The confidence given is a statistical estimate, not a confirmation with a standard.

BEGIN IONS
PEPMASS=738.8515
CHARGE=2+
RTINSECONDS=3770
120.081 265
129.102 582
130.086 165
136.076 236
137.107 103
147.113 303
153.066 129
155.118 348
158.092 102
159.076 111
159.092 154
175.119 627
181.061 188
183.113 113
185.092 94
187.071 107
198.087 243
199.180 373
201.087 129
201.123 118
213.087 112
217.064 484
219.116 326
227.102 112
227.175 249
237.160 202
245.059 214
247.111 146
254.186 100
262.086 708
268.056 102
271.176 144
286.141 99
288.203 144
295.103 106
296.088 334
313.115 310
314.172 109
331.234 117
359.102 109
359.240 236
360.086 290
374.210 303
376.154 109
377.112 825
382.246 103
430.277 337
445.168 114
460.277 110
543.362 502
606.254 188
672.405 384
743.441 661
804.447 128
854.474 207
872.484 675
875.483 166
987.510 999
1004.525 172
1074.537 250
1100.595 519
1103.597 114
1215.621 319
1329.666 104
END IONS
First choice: M[Oxidation]NDLDEAELAAIR
Estimated confidence: 0.99
Other candidates: nothing close
Mods: oxidation on M1; Formula: C60H101N17O24S; Calculated mass: 1475.6926 Da; Neutral mass: 1475.688 Da
Fragment ions:
* 158.092 = y1-NH3
* 175.119 = y1
* 198.087 = b2-CH4SO
* 201.087 = internal EA
* 245.059 = b2-NH3
* 262.086 = b2
* 271.176 = y2-NH3
* 288.203 = y2
* 313.115 = b3-CH4SO
* 314.172 = internal AEL
* 359.102 = b3-H2O
* 359.240 = y3
* 360.086 = b3-NH3
* 377.112 = b3
* 430.277 = y4
* 543.362 = y5
* 672.405 = y6
* 743.441 = y7
* 854.474 = y8-H2O
* 872.484 = y8
* 987.510 = y9
* 1100.595 = y10
* 1215.621 = y11
* 1329.666 = y12

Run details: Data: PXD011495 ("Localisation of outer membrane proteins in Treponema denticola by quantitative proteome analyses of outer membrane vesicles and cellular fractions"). Sample from Treponema denticola ATCC 35405. Recorded for this sample: strain: ATCC 35405. The peptides result from digestion with trypsin. What were the spectra measured on? Q Exactive.